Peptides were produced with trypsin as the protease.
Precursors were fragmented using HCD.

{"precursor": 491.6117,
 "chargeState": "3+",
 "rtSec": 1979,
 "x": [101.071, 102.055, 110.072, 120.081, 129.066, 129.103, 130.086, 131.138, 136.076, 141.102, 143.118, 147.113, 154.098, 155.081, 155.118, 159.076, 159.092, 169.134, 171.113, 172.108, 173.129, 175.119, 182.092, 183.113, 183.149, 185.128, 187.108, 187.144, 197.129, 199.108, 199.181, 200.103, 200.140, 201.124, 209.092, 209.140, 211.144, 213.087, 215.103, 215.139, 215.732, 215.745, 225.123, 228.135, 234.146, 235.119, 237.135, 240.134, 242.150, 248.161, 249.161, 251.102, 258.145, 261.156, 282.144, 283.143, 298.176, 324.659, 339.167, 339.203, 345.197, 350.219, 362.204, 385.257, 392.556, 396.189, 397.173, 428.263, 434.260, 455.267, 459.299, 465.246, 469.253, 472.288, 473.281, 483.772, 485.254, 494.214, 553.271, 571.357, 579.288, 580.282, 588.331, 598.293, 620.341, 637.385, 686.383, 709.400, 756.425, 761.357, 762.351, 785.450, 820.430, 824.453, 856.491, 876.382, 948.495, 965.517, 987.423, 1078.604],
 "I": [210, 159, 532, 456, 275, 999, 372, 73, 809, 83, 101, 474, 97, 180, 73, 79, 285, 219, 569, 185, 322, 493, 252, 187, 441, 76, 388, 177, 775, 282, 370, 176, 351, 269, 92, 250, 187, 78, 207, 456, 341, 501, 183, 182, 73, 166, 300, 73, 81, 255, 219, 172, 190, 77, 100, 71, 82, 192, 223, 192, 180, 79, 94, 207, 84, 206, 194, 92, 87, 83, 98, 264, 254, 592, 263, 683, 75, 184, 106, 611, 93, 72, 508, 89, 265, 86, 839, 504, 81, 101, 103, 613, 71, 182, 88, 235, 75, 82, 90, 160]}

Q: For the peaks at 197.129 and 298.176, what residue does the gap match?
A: Peak-to-peak difference 101.047; matches threonine (T), residue mass 101.048.

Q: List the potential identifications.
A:
* VPTPLQQPHLTNK (confidence 99%)

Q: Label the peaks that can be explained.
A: 101.071 immonium Q | 110.072 immonium H | 129.103 y1-H2O | 130.086 y1-NH3 | 147.113 y1 | 169.134 a2 | 197.129 b2 | 261.156 y2 | 298.176 b3 | 362.204 y3 | 392.556 y10³⁺ | 588.331 y10²⁺ | 709.400 y6 | 820.430 y7-NH3 | 948.495 y8-NH3 | 965.517 y8 | 1078.604 y9